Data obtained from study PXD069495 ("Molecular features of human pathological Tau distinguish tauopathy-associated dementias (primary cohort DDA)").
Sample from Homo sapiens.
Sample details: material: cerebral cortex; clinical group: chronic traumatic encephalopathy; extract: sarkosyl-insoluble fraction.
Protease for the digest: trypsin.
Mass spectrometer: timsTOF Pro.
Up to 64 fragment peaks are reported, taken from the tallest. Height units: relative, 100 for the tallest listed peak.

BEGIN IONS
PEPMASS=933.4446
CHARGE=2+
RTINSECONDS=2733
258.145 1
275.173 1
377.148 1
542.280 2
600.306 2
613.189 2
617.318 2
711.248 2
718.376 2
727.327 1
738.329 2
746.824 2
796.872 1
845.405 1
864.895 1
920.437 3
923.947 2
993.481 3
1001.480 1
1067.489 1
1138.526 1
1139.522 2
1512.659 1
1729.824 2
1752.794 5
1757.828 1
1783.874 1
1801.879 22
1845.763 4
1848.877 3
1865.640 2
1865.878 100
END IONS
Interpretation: LPLM[Oxidation]EC[Propionamide]VQM[Oxidation]TQDVQK
How sure: 90%
Molecular formula: C77H132N20O27S3
Precursor mass error: +0.7 ppm
Bonds covered: 7 of 14
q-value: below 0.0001
Taxon: Homo sapiens
Stretches of unproven order: P2-E5, C6-V7, Q11-V13, Q14-K15
Peak identities:
1865.878 → precursor
1752.794 → y(14)
993.481 → y(8)
617.318 → y(5)
600.306 → b(5)
718.376 → y(6)
275.173 → y(2)
258.145 → y(2)-NH3
1001.480 → b(8)